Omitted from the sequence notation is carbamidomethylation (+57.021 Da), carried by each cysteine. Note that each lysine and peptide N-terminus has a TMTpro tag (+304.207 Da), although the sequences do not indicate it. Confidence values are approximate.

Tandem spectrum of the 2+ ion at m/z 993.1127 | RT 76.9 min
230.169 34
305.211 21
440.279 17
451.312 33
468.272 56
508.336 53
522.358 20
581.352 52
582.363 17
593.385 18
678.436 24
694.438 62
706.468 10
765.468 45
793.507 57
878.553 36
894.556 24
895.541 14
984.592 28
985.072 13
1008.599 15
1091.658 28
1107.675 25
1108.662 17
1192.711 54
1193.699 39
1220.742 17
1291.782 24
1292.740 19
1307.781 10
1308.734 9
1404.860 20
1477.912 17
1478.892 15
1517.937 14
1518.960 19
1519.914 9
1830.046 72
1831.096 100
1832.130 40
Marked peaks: tag ion = 305.21, a1 = 440.28, y1 = 451.31, b1 = 468.27, y2 = 508.34, b2 = 581.35, y4 = 678.44, b3 = 694.44, y5 = 765.47, b4 = 793.51, y6 = 878.55, b5 = 894.56, precursor-17(2+) = 984.59, b7 = 1008.60, y9 = 1091.66, b8 = 1107.68, y10 = 1192.71, b9 = 1220.74, y11 = 1291.78, b10 = 1307.78, y12 = 1404.86, b12 = 1477.91, y13 = 1517.94
ID: YILVTGGVISGIGK
Estimated confidence: 99%
Molecular formula: C80[13C]14H159N17[15N]4O24
Calculated mass: 1984.2218 Da
Error: -5.5 ppm
Explained intensity: 61%
Backbone bonds with an ion: 11 of 13
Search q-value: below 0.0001
Neutral mass: 1984.211 Da
Order not fixed by the main ion series: G11-I12

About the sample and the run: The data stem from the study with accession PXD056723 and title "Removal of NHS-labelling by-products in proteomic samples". Species listed for the study: Homo sapiens and Bos taurus. Sample details: strain: Expi293; material: cell line tryptic peptides; treatment: Tris quench. The enzyme used for digestion was trypsin. Instrument: Orbitrap Ascend, HCD.